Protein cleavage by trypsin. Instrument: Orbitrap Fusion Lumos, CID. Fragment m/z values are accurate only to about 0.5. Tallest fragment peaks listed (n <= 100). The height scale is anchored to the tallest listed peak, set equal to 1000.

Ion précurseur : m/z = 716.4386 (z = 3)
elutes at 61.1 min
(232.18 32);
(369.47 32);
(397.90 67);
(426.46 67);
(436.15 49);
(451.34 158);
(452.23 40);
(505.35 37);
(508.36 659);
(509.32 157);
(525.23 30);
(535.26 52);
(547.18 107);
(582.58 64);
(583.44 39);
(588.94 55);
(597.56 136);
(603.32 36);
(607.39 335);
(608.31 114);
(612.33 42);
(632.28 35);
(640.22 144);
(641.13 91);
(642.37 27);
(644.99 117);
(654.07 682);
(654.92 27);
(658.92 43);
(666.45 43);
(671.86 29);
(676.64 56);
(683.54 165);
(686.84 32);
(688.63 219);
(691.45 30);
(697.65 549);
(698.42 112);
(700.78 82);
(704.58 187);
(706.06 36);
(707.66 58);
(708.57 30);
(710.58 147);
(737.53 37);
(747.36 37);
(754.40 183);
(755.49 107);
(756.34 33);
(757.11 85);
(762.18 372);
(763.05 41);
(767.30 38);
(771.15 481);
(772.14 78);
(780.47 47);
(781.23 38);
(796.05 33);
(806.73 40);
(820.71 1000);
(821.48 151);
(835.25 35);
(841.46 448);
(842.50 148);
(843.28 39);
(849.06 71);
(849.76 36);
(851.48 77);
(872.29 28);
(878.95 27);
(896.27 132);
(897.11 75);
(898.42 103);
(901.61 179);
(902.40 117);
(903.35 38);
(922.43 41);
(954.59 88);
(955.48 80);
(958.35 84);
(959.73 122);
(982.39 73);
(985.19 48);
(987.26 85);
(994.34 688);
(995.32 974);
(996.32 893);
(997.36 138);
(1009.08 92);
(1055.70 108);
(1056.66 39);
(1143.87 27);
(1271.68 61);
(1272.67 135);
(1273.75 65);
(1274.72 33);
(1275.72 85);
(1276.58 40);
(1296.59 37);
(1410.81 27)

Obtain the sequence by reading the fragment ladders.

Neutral mass 2146.294 Da (precursor m/z 716.4386, 3+).

From a start of water plus a proton (19.018), the y ions read from the C-terminal end:
y1 451.34: +432.32 = K(+304.21)
y2 508.36: +57.02 = G
y3 607.39: +99.03 = V
y4 754.40: +147.01 = F
y5 841.46: +87.06 = S
y6 954.59: +113.13 = L/I
y7 1055.70: +101.11 = T
y? 1410.81: +355.11 = an unassigned stretch
From the end of the y ladder to the whole peptide (MH+): 736.49 = K(+304.21) with the terminal +304.21

b ions, from the N-terminus, starting at a proton (1.007):
b1 737.53: +736.52 = K(+304.21) with the terminal +304.21
b? 851.48: +113.95 = possibly N, or G + G

Joining the ladders at b 851.48 and y 1055.70: 241.13 = tentatively L/I + Q, order unknown

Together the steps give [TMTpro]-K[TMTpro]<113.95><241.13>TLSFVGK[TMTpro], with each open stretch written as its mass. Leu and Ile weigh the same, so both are written L.

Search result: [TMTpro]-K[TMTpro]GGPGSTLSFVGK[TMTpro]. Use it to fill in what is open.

GG weighs 114.043, for the gap of 113.95.
PGS weighs 241.106, for the gap of 241.13.
Total: 2146.293 Da calculated, 2146.294 Da from the precursor.

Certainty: 0.99
Peaks accounted for: 451.34 = y1, 452.23 = y1 13C, 508.36 = y2, 509.32 = y2 13C, 547.18 = b6++, 597.56 = b7++, 607.39 = y3, 608.31 = y3 13C, 644.99 = b8-H2O++, 654.07 = b8++, 688.63 = b9-H2O++, 697.65 = b9++, 706.06 = y12++, 710.58 = precursor-H2O+++, 737.53 = b1, 754.40 = y4, 755.49 = y4 13C, 762.18 = b10-H2O++, 771.15 = b10++, 820.71 = b11++, 841.46 = y5, 842.50 = y5 13C, 849.06 = b12++, 851.48 = b3, 954.59 = y6, 1055.70 = y7, 1056.66 = y7 13C, 1410.81 = y12